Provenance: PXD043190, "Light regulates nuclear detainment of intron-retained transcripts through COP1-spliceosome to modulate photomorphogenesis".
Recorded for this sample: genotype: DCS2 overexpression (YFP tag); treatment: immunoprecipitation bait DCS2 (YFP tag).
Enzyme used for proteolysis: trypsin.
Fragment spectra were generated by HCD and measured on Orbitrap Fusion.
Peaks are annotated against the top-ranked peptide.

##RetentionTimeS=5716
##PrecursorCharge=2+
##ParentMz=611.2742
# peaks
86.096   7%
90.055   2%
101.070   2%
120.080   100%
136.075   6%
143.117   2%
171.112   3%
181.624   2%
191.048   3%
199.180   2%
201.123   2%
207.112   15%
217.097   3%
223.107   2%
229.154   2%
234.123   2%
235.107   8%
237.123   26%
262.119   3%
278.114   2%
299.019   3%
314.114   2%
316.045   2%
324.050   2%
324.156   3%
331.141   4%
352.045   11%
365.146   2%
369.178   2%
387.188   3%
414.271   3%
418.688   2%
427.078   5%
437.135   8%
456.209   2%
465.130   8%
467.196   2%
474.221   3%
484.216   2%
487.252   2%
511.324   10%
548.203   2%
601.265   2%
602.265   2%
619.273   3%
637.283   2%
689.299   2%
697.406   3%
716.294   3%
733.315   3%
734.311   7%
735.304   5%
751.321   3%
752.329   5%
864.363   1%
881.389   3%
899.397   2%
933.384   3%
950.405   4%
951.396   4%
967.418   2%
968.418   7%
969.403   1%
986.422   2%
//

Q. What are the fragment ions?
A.
- Imm-L/I, 86.096
- y1, 90.055
- Imm-F, 120.080
- Imm-Y, 136.075
- a2, 143.117
- b2, 171.112
- internal-FS-CO, 207.112
- internal-FS-H2O, 217.097
- internal-NF-CO, 234.123
- internal-FS, 235.107
- y2, 237.123
- internal-NF, 262.119
- internal-YN, 278.114
- y3, 324.156
- internal-SYN, 365.146
- b4-H2O, 369.178
- b4, 387.188
- b5-H2O, 456.209
- b5, 474.221
- precursor-H2O(2+), 602.265
- b6-H2O, 619.273
- b6, 637.283
- b7-H2O, 733.315
- b7, 751.321
- b9-H2O, 967.418

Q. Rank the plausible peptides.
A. LGTDSYNFSFA - confident

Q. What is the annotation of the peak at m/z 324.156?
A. m/z 324.156 is assigned as y3, that is, the last 3 residues (SFA), charge 1+.

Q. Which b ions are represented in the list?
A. b2, b4, b5, b6 and b7.